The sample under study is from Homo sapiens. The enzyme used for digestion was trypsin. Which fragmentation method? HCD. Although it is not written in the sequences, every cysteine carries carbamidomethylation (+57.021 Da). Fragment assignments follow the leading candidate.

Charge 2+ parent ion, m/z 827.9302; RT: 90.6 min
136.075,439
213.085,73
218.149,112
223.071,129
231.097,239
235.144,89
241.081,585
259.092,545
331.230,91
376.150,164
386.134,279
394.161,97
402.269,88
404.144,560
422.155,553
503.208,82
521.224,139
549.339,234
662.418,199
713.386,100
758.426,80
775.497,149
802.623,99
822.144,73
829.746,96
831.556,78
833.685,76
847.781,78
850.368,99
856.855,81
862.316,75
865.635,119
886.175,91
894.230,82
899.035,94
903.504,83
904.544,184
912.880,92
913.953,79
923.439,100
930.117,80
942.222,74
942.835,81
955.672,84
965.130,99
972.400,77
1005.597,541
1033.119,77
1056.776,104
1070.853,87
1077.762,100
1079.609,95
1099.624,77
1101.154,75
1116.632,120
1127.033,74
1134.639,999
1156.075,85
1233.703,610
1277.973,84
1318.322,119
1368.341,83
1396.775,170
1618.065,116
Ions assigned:
218.15	y2
331.23	y3
402.27	y4
549.34	y5
662.42	y6
775.50	y7
904.54	y8
1005.60	y9
1134.64	y10
1233.70	y11
1396.78	y12
259.09	b2
422.16	b3
521.22	b4
1116.63	y10-H2O
241.08	b2-H2O
404.14	b3-H2O
503.21	b4-H2O
231.10	a2
394.16	a3
136.08	imm Y
Leading candidate: (ac)-ESYVETELIFALAK (secure, 99%)
Mods: acetylation on the N-terminus
Molecular formula: C77H119N15O25
Calculated mass: 1653.8502 Da
Error: -2.6 ppm
Explained intensity: 62%
Bond coverage: 11 of 13
Protein: Clathrin heavy chain 1 (CLTC, Q00610)
Taxon: Homo sapiens